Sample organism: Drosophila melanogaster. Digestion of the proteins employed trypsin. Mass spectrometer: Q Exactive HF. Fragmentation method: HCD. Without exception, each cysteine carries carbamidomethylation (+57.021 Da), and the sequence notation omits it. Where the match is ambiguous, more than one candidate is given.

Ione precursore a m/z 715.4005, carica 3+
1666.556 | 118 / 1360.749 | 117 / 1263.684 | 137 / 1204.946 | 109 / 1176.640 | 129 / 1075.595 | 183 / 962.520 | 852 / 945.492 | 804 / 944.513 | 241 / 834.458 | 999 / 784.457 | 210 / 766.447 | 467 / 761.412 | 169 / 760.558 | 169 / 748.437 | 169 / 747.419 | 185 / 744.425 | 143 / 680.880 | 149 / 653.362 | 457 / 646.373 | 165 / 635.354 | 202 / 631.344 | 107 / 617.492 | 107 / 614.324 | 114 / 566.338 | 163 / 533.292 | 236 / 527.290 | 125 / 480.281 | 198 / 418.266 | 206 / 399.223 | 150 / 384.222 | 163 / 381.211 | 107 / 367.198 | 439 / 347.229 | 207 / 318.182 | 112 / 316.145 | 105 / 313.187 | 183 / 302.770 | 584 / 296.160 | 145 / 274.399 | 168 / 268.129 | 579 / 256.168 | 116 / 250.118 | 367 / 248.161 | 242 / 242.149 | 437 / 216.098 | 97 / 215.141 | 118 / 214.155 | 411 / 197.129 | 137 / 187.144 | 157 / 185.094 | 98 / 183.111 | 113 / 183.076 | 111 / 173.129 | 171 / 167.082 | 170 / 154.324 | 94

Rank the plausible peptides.
QLAALSSLPSTIQSTLDAVTK (prob. 99%)

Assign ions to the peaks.
248.161  y2
347.229  y3
418.266  y4
533.292  y5
646.373  y6
747.419  y7
834.458  y8
962.520  y9
1075.595  y10
1176.640  y11
1263.684  y12
1360.749  y13
680.880  y13 2+
242.149  b2
313.187  b3
384.222  b4
784.457  b8
944.513  y9-H2O
945.492  y9-NH3
296.160  b3-NH3
367.198  b4-NH3
480.281  b5-NH3
566.338  b6-H2O
653.362  b7-H2O
766.447  b8-H2O
214.155  a2
167.082  internal-PS-H2O
185.094  internal-PS
216.098  internal-QS
256.168  internal-LAA
399.223  internal-LPST

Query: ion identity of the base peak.
The peak at m/z 834.458 belongs to y8, i.e. the last 8 residues (STLDAVTK), charge 1+.